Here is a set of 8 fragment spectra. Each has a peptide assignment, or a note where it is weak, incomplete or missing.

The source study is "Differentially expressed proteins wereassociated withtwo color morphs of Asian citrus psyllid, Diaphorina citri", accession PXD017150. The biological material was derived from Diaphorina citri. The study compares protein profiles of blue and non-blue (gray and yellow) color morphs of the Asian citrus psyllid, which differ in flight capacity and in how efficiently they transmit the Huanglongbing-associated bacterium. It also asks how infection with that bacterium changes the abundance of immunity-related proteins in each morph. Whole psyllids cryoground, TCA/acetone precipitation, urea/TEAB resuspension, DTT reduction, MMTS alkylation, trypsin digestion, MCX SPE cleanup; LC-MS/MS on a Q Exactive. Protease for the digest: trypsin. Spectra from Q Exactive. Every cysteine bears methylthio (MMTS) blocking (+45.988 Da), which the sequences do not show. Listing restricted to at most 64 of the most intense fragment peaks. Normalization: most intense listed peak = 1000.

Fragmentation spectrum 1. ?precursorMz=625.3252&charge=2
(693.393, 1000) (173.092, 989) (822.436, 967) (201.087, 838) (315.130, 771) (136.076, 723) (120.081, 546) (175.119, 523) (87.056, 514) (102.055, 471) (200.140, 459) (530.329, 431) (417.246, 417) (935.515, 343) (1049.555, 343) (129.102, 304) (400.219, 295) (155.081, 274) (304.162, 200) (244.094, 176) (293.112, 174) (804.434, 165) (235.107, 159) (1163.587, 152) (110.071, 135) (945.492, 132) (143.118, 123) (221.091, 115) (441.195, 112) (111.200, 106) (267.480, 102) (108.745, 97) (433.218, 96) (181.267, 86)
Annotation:
y5: 693.39
a2: 173.09
y6: 822.44
b2: 201.09
b3: 315.13
immonium Y: 136.08
y1: 175.12
immonium N: 87.06
immonium E: 102.06
y4: 530.33
y3: 417.25
y7: 935.52
y8: 1049.56
y3-NH3: 400.22
y2: 304.16
internal EN: 244.09
internal EY: 293.11
Peptide matches:
1) AENLEYLLER: 0.99
Elemental formula: C55H88N14O19; Species: Diaphorina citri

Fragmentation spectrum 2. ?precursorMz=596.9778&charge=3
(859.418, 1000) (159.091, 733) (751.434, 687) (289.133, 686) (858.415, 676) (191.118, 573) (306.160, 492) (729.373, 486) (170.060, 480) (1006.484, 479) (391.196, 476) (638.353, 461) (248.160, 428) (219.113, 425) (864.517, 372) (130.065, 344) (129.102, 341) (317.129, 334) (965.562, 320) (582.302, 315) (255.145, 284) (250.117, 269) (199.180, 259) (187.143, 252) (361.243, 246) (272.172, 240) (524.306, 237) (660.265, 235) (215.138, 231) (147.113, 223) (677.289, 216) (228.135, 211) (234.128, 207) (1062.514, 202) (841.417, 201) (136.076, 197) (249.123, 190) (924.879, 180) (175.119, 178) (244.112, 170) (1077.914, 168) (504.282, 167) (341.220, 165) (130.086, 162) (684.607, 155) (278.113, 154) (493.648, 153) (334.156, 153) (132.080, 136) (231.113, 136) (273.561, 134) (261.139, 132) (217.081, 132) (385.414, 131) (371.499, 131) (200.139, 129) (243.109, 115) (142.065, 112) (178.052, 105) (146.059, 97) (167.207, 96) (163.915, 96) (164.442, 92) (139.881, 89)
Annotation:
y6: 751.43
a2: 191.12
internal LNY: 391.20
y5: 638.35
y2: 248.16
b2: 219.11
y7: 864.52
y1-H2O: 129.10
y8: 965.56
y3: 361.24
y4: 524.31
b6-NH3: 660.27
y1: 147.11
b6: 677.29
immonium Y: 136.08
internal LLNY: 504.28
internal LLN: 341.22
y1-NH3: 130.09
Peptide matches:
1) FATDNQFTLLNYITK: 0.99
Elemental formula: C83H125N19O25; Species: Diaphorina citri

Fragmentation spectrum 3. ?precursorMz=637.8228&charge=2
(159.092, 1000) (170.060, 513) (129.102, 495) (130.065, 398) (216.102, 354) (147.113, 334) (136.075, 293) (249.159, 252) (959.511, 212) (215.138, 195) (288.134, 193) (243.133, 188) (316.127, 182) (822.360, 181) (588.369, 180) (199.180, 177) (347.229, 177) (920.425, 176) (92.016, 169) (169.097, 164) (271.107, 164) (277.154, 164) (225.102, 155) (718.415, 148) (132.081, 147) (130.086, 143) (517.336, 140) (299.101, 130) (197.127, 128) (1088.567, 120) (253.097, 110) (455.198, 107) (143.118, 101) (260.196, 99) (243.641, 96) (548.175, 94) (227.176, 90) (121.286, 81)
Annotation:
immonium W: 159.09
y1-H2O: 129.10
y1: 147.11
y9: 959.51
a2: 288.13
b2: 316.13
y6: 588.37
y3: 347.23
y1-NH3: 130.09
y5: 517.34
y10: 1088.57
y2: 260.20
Peptide matches:
1) WENQEAGLSIK: 0.99
Elemental formula: C56H87N15O19; Species: Diaphorina citri

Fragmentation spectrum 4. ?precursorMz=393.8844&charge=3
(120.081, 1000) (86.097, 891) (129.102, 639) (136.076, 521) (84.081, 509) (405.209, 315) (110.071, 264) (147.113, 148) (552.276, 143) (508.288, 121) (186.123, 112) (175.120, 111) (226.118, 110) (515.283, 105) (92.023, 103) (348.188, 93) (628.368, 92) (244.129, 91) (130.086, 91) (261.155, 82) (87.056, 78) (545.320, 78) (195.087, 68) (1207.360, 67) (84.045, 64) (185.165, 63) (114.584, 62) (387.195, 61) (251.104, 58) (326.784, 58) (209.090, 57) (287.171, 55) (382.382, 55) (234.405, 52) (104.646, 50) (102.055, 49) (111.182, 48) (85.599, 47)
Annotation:
immonium F: 120.08
immonium L/I: 86.10
y1-H2O: 129.10
immonium K-NH3: 84.08
y4: 405.21
y1: 147.11
y5: 552.28
internal GK: 186.12
b5: 515.28
y3: 348.19
b6: 628.37
y2-NH3: 244.13
y1-NH3: 130.09
y2: 261.16
immonium N: 87.06
immonium E-H2O: 84.05
y4-H2O: 387.20
b3: 287.17
immonium E: 102.06
Peptide matches:
1) TGKVEIFGSNK: 0.99
Elemental formula: C52H86N14O17; Species: Diaphorina citri

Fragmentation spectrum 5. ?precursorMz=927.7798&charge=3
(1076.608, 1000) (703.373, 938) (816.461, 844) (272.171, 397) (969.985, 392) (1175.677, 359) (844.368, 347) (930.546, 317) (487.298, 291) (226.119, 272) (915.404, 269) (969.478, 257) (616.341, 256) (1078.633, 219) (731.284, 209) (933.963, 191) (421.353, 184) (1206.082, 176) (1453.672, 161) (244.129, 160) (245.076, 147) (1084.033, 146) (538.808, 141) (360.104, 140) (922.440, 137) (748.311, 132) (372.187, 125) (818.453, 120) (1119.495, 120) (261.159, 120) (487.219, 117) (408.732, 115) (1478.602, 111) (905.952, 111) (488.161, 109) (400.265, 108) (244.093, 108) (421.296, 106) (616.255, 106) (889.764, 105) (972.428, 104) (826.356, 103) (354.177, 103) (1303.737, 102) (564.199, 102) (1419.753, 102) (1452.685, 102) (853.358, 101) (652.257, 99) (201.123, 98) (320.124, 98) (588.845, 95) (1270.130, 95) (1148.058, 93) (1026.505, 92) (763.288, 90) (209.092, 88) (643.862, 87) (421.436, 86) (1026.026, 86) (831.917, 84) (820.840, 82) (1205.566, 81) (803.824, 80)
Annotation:
y9: 1076.61
y6: 703.37
y7: 816.46
y2: 272.17
y17++ 13C: 969.99
y10: 1175.68
b7: 844.37
y4: 487.30
b2-H2O: 226.12
b8: 915.40
y17++: 969.48
y5: 616.34
b6: 731.28
y16++: 933.96
b2: 244.13
internal DE: 245.08
y9++: 538.81
internal DED: 360.10
b3: 372.19
b10: 1119.50
internal FL: 261.16
b4: 487.22
y7++: 408.73
b13: 1478.60
internal QDED: 488.16
y3: 400.27
internal QD: 244.09
b5: 616.26
b9: 972.43
b7-H2O: 826.36
b3-H2O: 354.18
y11: 1303.74
b15++: 853.36
internal LS: 201.12
internal GFD: 320.12
y20++: 1148.06
y11-NH3++: 643.86
y18++: 1026.03
y14++: 831.92
y21++: 1205.57
b14++: 803.82
Peptide matches:
1) DKQDEDIAGFDEDQVFLLSESKPR: 0.99
Elemental formula: C120H185N31O45; Species: Diaphorina citri

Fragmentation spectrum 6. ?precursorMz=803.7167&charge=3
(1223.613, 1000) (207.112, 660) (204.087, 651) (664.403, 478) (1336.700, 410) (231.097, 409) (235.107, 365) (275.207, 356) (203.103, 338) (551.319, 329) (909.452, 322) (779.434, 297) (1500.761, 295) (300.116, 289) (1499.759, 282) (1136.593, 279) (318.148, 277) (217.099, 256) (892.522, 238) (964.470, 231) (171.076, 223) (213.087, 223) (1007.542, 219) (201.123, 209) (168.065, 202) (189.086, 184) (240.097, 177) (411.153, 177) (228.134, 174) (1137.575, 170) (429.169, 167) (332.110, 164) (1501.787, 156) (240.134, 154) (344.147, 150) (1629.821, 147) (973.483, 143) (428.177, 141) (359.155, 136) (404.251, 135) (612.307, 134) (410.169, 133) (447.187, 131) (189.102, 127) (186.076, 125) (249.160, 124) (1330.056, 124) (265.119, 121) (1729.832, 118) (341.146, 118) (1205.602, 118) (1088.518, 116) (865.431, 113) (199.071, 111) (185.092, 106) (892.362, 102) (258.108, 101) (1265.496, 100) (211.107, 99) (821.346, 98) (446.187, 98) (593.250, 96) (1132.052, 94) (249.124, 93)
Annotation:
y10: 1223.61
a2: 207.11
y5: 664.40
y11: 1336.70
internal TE: 231.10
b2: 235.11
y2: 275.21
internal TE-CO: 203.10
y4: 551.32
y6: 779.43
y12 13C: 1500.76
y12: 1499.76
y9: 1136.59
b3-H2O: 318.15
b2-H2O: 217.10
y7: 892.52
y16-NH3++: 964.47
internal ST-H2O: 171.08
internal TE-H2O: 213.09
y8: 1007.54
internal LS: 201.12
internal ST: 189.09
internal EQ-H2O: 240.10
internal SED: 332.11
internal DLD: 344.15
internal TEQ: 359.16
y3: 404.25
y10++: 612.31
b4-H2O: 447.19
y14: 1729.83
internal TEQ-H2O: 341.15
y10-H2O: 1205.60
y14++: 865.43
b8-H2O: 892.36
internal EQ: 258.11
internal STEQ: 446.19
b5: 593.25
Peptide matches:
1) FSTEQSTEYLSEDLDLFEKK: 0.99
Elemental formula: C107H161N23O40; Species: Diaphorina citri

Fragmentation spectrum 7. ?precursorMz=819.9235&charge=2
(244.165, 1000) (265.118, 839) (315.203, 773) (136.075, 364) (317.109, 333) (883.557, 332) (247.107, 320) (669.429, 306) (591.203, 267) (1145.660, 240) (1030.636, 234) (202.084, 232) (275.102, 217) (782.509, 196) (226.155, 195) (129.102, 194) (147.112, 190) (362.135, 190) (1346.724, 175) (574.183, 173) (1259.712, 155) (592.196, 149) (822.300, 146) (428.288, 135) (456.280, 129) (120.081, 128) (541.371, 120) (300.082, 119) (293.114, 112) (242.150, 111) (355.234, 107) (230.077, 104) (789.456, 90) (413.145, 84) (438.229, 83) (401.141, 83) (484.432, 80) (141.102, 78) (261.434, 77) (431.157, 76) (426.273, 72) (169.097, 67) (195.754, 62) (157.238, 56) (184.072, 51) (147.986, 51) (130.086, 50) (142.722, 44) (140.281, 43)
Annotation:
y2: 244.17
a2: 265.12
y3: 315.20
immonium Y: 136.08
internal SND: 317.11
y8: 883.56
y6: 669.43
b5-H2O: 591.20
y10: 1145.66
y9: 1030.64
internal SN: 202.08
b2-H2O: 275.10
y7: 782.51
y2-H2O: 226.16
y1-H2O: 129.10
y1: 147.11
b3-H2O: 362.14
y12: 1346.72
y11: 1259.71
b5-NH3: 592.20
y4: 428.29
internal TIQL: 456.28
immonium F: 120.08
y5: 541.37
b2: 293.11
internal IQ: 242.15
internal IQL: 355.23
internal ND: 230.08
internal AP-CO: 141.10
internal QLLA: 426.27
internal AP: 169.10
internal SN-H2O: 184.07
y1-NH3: 130.09
Peptide matches:
1) EYSNDFTIQLLAPK: 0.99
Elemental formula: C75H115N17O24; Species: Diaphorina citri

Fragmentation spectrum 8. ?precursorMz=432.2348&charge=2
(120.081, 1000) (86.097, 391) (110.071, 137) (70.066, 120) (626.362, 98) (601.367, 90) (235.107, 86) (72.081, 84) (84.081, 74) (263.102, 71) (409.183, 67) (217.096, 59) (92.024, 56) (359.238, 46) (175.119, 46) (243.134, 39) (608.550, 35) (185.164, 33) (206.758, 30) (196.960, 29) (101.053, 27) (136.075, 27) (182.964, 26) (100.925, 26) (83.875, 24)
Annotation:
immonium F: 120.08
immonium L/I: 86.10
y5: 601.37
a2: 235.11
b2: 263.10
y3: 359.24
y1: 175.12
internal LE: 243.13
Peptide matches:
1) FDLELAR: 0.80